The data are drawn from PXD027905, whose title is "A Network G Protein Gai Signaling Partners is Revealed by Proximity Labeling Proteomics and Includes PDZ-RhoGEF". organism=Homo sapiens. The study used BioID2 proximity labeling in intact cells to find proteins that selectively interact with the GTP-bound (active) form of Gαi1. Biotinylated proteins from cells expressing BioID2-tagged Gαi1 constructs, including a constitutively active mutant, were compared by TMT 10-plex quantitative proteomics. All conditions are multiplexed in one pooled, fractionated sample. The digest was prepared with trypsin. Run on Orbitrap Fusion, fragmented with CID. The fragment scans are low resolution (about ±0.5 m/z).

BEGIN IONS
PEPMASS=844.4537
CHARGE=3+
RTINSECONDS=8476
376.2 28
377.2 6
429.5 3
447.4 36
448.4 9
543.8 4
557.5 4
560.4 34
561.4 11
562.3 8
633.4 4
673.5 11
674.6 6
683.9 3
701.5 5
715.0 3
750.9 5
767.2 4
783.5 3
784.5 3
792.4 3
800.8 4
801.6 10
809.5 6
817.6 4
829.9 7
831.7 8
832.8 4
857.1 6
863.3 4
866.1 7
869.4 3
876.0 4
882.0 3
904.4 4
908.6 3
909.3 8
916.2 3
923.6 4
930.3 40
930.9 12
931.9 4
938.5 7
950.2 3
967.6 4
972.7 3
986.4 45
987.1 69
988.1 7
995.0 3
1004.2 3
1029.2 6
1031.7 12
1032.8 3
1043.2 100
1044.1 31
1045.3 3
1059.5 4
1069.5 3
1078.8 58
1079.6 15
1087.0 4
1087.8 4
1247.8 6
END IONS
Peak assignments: y1 +K(tmt) = 376.2; y2 +A = 447.4; y3 +L = 560.4; y4 +I = 673.5; y7 +TEQ = 1031.7; y12^2 = 817.6; b10^2 = 701.5; b11^2 +V = 750.9; b14^2 +TEQ = 930.3; b15^2 +I = 986.4; b16^2 +L = 1043.2; b17^2 +A = 1078.8; y5 or b12^2 = 801.6; y1 13C = 377.2; y2 13C = 448.4; y3 13C = 561.4; y4 13C = 674.6; y7 13C = 1032.8
Assignment: (tmt)-HAWC(cam)GGNFLEVTEQILAK(tmt) (99%)
Modifications: a TMT 6/10/11-plex tag on the N-terminus, carbamidomethylation on C4 and a TMT 6/10/11-plex tag on K18
Molecular formula: C109[13C]8H181N27[15N]2O31S
Precursor mass error: -0.6 ppm
Intensity explained: 58%
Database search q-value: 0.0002
From protein: Vesicle-associated membrane protein 7 (VAMP7, P51809)
Precursor neutral mass: 2530.339 Da
Order not shown by the fragments: H1-G6, N7-E10, T12-Q14